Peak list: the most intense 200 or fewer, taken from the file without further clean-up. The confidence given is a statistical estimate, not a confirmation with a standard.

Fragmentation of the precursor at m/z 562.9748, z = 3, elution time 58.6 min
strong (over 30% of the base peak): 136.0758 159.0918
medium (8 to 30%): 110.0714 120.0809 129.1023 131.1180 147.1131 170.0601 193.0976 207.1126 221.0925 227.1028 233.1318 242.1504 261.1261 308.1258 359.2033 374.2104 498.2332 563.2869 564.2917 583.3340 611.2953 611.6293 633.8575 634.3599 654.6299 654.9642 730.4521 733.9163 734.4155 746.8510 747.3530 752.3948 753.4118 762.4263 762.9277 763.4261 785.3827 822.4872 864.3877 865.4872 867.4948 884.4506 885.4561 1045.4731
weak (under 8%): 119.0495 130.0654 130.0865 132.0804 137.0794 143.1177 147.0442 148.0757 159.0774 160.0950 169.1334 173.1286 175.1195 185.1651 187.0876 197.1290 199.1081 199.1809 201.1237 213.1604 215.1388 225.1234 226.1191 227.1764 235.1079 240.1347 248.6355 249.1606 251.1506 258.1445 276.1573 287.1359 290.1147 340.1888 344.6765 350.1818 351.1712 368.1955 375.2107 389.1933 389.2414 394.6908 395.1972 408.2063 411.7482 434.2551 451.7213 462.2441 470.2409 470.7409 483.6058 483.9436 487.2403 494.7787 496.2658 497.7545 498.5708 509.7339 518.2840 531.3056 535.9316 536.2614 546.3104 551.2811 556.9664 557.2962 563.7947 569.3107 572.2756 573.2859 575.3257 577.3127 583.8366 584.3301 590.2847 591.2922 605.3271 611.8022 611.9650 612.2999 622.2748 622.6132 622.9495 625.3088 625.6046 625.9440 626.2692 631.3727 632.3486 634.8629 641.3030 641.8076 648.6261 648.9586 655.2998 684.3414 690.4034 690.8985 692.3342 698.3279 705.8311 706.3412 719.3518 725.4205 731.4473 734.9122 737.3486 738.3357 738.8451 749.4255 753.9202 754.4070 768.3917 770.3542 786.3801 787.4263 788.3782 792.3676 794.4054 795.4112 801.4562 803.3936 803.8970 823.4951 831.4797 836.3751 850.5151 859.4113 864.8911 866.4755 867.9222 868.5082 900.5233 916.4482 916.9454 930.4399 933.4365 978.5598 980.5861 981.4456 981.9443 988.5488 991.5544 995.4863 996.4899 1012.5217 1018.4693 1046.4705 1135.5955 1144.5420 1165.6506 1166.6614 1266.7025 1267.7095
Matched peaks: imm H (110.0714) | y(1)-H2O (129.1023) | y(1)-NH3 (130.0865) | imm Y (136.0758) | imm Y isotope (137.0794) | y(1) (147.1131) | a(2) (193.0976) | b(2) (221.0925) | y(2)-H2O (258.1445) | y(2) (276.1573) | internal TGQ (287.1359) | b(3)-H2O (290.1147) | b(3) (308.1258) | y(3) (389.2414) | y(7)²⁺ (434.2551) | b(9)-H2O²⁺ (470.2409) | b(9)-H2O²⁺ isotope (470.7409) | y(4) (518.2840) | y(9)-NH3²⁺ (546.3104) | p-H2O³⁺ (556.9664) | p-NH3³⁺ (557.2962) | y(10)²⁺ (583.3340) | y(10)²⁺ isotope (583.8366) | y(5) (631.3727) | y(11)²⁺ (633.8575) | y(11)²⁺ isotope (634.3599) | y(11)²⁺ 2nd isotope (634.8629) | y(12)²⁺ (690.4034) | y(13)²⁺ (733.9163) | y(13)²⁺ isotope (734.4155) | y(13)²⁺ 2nd isotope (734.9122) | y(14)-H2O²⁺ (753.4118) | y(14)-H2O²⁺ isotope (753.9202) | y(14)²⁺ (762.4263) | y(14)²⁺ isotope (762.9277) | y(14)²⁺ 2nd isotope (763.4261) | b(8)-NH3 (803.3936) | y(7) (867.4948) | y(8) (980.5861) | y(10) (1165.6506) | y(10) isotope (1166.6614) | y(11) (1266.7025) | y(11) isotope (1267.7095)
Top hit: YGSLTGQLHVIELEK, secure
Share of listed intensity explained: 33%
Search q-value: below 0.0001
Probably mixed in: SFWPELPNHVDAAYEHPSR, charge 4, m/z 563.77; its peaks: y(1) (175.1195) | b(2) (235.1079) | y(3) (359.2033) | y(4) (496.2658) | y(5) (625.3088) | y(7) (859.4113) | y(8) (930.4399) | y(9) (1045.4731) | y(10) (1144.5420)

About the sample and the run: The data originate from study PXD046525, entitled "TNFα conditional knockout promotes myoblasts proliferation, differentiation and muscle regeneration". Organism of origin: Mus musculus. Digestion: trypsin. Acquired on Orbitrap Exploris 480 with HCD.